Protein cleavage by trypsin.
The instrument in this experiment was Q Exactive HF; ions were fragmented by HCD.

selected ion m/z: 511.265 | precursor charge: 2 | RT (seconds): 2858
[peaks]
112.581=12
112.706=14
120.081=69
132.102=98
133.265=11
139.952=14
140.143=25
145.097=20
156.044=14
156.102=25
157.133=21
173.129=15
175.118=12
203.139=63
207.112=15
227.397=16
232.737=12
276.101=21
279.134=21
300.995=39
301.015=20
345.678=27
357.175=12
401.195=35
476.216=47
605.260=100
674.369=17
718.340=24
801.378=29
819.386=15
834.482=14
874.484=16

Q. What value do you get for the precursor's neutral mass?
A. 1020.515 Da, obtained as 2 × (m/z − 1.00728).

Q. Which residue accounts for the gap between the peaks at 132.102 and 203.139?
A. The observed gap, 71.037, agrees with the residue mass of alanine (A), 71.037.

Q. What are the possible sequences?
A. M[Oxidation]QK[Lactyl]EITAL
Match probability: 90%

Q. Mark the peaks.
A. 132.102 is y1, 203.139 is y2, 276.101 is b2, 401.195 is b6-H2O++, 476.216 is b3, 605.260 is b4, 718.340 is b5, 801.378 is b6-H2O, 819.386 is b6, 874.484 is y7

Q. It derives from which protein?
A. Actin-5C (LOC113208730, A0A6J1SK61, Frankliniella occidentalis), residues 314 to 321 (other genes whose proteins hold it: 4).